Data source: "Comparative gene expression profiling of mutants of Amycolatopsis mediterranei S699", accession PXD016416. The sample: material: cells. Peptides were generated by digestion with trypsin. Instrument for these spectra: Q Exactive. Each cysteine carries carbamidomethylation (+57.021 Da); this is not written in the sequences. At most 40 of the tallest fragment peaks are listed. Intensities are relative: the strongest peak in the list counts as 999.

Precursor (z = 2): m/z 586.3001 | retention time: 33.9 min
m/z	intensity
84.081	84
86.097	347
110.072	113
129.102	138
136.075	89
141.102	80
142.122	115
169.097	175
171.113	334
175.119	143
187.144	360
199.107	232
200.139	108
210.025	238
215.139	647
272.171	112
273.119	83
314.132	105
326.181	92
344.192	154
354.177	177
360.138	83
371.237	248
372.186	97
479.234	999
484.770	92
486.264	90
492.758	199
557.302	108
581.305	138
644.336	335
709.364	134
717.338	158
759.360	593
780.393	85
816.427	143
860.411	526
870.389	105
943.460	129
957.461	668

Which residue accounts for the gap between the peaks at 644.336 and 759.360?
Observed difference: 115.024. Matching residue: aspartate (D). Residue mass: 115.027.

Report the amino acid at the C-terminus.
Arginine (R)

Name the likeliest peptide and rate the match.
ITPTDSADVPR
Confidence in the match: 0.99

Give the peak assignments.
479.234 = y9^2+, 957.461 = y9, 215.139 = b2, 759.360 = y7, 860.411 = y8, 187.144 = a2, 86.097 = imm L/I, 644.336 = y6, 171.113 = internal-TP-CO, 371.237 = y3, 199.107 = internal-TP, 175.119 = y1, 272.171 = y2, 557.302 = y5, 314.132 = internal-PTD, 486.264 = y4